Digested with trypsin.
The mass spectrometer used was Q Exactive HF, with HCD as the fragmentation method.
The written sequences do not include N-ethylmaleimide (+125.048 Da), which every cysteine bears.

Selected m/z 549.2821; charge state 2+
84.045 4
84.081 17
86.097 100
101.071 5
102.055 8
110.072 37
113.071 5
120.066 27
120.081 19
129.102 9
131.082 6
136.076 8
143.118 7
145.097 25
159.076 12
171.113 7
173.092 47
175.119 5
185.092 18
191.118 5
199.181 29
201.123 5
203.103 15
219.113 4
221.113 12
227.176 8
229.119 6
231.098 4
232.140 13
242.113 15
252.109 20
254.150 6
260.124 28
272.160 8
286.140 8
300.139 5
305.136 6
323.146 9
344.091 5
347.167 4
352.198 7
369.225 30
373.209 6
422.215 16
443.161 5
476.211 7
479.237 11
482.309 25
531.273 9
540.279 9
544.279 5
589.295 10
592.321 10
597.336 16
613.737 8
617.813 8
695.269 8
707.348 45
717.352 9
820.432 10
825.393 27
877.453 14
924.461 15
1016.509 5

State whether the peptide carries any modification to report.
Nope.

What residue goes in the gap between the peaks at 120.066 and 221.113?
Subtraction gives 101.047, which matches the residue mass of threonine (T) (101.048).

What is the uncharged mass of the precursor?
1096.550 Da, the result of (m/z minus 1.00728) times 2.

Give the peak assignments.
immonium L/I at 86.10 | b7 at 707.35 | immonium H at 110.07 | y3-H2O at 260.12 | y1 at 120.07 | b2 at 252.11 | b4 at 422.22 | y2-H2O at 203.10 | b9 at 877.45 | int GT at 159.08 | y2 at 221.11 | b5 at 479.24 | b6 at 592.32 | b8 at 820.43 | b3 at 323.15 | precursor-H2O^2+ at 540.28 | int GID at 286.14 | y1-H2O at 102.06 | int LGT at 272.16 | int AV at 171.11 | int AV-CO at 143.12 | b3-H2O at 305.14 | int LGT-H2O at 254.15 | int GT-CO at 131.08 | y4-H2O at 373.21 | int ID at 229.12 | int ID-CO at 201.12

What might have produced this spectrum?
HNAVGIDLGTT (99%)

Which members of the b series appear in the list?
b2, b3, b4, b5, b6, b7, b8 and b9.

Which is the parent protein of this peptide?
Heat shock protein hsp-1 (hsp-1, P09446), residues 4 to 14.

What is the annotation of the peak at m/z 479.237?
Ion b5 is the peak at m/z 479.237: the first 5 residues (HNAVG), charge 1+.

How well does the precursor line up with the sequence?
The error is -1.5 ppm, given a calculated m/z of 549.2829.